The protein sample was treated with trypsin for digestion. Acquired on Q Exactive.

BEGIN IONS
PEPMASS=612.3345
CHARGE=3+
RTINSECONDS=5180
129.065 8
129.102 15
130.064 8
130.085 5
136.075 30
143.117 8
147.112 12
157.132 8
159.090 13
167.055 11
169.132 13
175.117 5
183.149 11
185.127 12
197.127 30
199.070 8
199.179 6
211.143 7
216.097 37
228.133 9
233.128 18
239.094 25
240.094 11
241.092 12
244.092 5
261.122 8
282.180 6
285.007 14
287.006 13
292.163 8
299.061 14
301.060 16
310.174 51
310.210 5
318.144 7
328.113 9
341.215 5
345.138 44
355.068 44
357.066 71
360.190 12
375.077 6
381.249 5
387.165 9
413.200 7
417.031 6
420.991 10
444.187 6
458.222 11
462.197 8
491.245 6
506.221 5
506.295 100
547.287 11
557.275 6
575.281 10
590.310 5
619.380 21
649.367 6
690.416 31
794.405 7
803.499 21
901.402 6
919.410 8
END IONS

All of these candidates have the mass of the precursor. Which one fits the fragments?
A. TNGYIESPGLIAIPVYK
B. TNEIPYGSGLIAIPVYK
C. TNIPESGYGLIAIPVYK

B = TNEIPYGSGLIAIPVYK. Matched ions (b and y): 8 for A, 10 for B and 8 for C.

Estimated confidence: 99%
Peak identities: 129.102 (y1-H2O+), 130.085 (y1-NH3+), 136.075 (imm. Y), 147.112 (y1+), 157.132 (IA-CO internal), 169.132 (PV-CO internal), 183.149 (IP-CO internal), 185.127 (IA internal), 197.127 (PV internal), 199.070 (b2-NH3+), 211.143 (IP internal), 216.097 (b2+), 233.128 (PY-CO internal), 244.092 (NE internal), 261.122 (PY internal), 282.180 (AIP internal), 292.163 (y2-H2O+), 310.174 (y2+), 310.210 (IPV internal), 318.144 (PYG internal), 328.113 (b3-NH3+), 345.138 (b3+), 360.190 (PVY internal), 381.249 (AIPV internal), 458.222 (b4+), 462.197 (PYGSG internal), 506.295 (y4+), 575.281 (PYGSGL internal), 619.380 (y5+), 690.416 (y6+), 803.499 (y7+), 901.402 (b9-H2O+), 919.410 (b9+)